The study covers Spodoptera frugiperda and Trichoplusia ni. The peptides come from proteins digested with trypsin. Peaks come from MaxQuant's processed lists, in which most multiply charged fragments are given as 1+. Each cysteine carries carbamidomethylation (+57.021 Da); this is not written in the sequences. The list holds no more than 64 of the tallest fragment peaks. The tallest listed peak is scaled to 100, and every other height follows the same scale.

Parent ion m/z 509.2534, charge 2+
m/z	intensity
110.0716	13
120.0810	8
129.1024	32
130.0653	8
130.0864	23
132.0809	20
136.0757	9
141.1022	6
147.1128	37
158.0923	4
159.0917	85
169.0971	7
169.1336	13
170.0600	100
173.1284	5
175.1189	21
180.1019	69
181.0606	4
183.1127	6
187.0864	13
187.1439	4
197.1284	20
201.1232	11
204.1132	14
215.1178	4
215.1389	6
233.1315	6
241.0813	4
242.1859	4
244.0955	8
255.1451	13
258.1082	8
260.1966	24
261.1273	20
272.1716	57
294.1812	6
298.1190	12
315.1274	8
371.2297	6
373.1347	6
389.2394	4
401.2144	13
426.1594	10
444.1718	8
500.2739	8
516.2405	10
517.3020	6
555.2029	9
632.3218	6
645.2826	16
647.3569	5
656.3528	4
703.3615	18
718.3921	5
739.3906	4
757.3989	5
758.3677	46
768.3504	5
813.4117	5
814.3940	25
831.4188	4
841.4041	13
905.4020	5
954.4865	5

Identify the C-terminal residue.
Lysine (K)

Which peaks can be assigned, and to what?
147.1128: y1; 260.1966: y2; 389.2394: y3; 517.3020: y4; 632.3218: y5; 703.3615: y6; 831.4188: y7; 129.1024: y1-H2O; 130.0864: y1-NH3; 242.1859: y2-H2O; 371.2297: y3-H2O; 500.2739: y4-NH3; 813.4117: y7-H2O; 814.3940: y7-NH3; 298.1190: b2-NH3; 315.1274: internal QAD; 373.1347: internal DQE; 444.1718: internal ADQE; 159.0917: W immonium

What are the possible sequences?
WQADQELK (prob. 99%)

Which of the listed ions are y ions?
y1, y2, y3, y4, y5, y6 and y7.

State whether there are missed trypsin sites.
No.

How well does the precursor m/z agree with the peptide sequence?
m/z (calc) = 509.2536; error = -0.5 ppm.